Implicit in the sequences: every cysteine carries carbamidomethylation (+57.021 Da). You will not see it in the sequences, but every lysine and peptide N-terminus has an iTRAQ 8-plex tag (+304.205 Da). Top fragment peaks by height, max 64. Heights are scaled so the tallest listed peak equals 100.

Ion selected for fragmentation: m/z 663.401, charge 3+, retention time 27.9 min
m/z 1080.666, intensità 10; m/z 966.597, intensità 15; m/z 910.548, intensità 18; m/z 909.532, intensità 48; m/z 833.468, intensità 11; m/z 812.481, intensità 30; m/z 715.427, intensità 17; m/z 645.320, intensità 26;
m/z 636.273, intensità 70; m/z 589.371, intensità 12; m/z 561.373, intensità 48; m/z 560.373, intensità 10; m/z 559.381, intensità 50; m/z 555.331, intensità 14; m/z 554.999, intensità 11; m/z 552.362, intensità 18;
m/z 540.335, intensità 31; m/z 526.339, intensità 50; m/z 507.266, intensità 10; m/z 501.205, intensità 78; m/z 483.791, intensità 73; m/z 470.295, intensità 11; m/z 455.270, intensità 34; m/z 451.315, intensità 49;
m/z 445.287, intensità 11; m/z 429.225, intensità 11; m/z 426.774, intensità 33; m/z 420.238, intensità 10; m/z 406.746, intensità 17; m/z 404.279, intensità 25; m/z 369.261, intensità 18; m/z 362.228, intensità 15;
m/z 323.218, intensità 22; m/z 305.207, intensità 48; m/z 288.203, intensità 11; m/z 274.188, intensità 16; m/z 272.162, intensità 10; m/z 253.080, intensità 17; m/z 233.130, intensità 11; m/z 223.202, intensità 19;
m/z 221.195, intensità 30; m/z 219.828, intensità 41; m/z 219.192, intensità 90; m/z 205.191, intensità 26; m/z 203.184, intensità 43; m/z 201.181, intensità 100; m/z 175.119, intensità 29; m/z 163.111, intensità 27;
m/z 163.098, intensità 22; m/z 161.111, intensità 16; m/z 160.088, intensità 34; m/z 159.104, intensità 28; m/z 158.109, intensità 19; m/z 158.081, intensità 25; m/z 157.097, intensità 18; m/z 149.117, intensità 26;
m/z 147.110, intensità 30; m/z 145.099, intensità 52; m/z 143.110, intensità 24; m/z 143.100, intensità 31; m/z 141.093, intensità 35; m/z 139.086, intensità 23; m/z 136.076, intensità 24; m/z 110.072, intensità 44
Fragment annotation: [(451.315, "y1 +K"), (552.362, "y2 +T"), (715.427, "y3 +Y"), (812.481, "y4 +P"), (406.746, "y4++"), (909.532, "y5 +P"), (455.270, "y5++"), (369.261, "b1++ +K"), (426.774, "b2++ +D"), (966.597, "b3 +N"), (483.791, "b3++"), (540.335, "b4++ +L"), (136.076, "imm(Y)")]
Top candidate: KDNLPPYTK (prob. 99%)
Modifications: only the fixed ones
Formula: C70[13C]21H150N21[15N]3O24
Calculated mass: 1987.1870 Da
Bonds covered: 8 of 8
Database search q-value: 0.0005
Observed mass: 1987.181 Da
Order not shown by the fragments: none

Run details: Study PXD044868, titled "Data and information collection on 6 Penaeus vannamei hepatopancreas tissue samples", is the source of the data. The sample analysed here came from Penaeus vannamei. enzyme=trypsin. Spectra were acquired on Q Exactive HF.